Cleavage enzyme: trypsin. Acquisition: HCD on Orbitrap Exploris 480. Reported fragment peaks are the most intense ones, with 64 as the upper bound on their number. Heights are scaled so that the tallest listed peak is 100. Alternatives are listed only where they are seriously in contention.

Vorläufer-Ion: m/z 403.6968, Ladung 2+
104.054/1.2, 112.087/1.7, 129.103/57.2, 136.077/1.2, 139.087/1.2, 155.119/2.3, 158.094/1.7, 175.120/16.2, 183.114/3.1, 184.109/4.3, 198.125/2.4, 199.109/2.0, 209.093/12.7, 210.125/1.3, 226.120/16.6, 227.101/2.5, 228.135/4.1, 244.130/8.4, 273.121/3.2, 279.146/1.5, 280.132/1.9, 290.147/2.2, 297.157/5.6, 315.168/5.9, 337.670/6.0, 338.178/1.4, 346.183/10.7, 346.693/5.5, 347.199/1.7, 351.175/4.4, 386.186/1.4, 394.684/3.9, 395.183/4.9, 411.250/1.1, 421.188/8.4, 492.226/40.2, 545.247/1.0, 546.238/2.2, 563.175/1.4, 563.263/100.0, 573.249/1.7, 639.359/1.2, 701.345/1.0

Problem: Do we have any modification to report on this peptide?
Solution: Nope.

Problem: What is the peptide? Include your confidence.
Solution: DKAAMDR, 99%

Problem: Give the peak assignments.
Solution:
- 104.054: Imm-M
- 112.087: Imm-R-NH3
- 158.094: y1-NH3
- 175.120: y1
- 226.120: b2-H2O
- 227.101: b2-NH3
- 244.130: b2
- 273.121: y2-NH3
- 290.147: y2
- 297.157: b3-H2O
- 315.168: b3
- 337.670: y6-NH3²⁺
- 346.183: y6²⁺
- 395.183: p-NH3²⁺
- 421.188: y3
- 492.226: y4
- 545.247: y5-H2O
- 546.238: y5-NH3
- 563.263: y5

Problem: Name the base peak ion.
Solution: For m/z 563.263, the assignment is y5: the last 5 residues (AAMDR), charge 1+.

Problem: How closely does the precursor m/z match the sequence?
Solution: The theoretical value, m/z 403.6949, yields a relative error of +4.7 ppm.

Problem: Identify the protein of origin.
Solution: Adenylyl-sulfate reductase subunit alpha (aprA, A0A6N7ITY8, Desulfofundulus thermobenzoicus), residues 44 to 50; it is shared, with other genes numbering 1.

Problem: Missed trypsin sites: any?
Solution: 1 left uncut: after K2.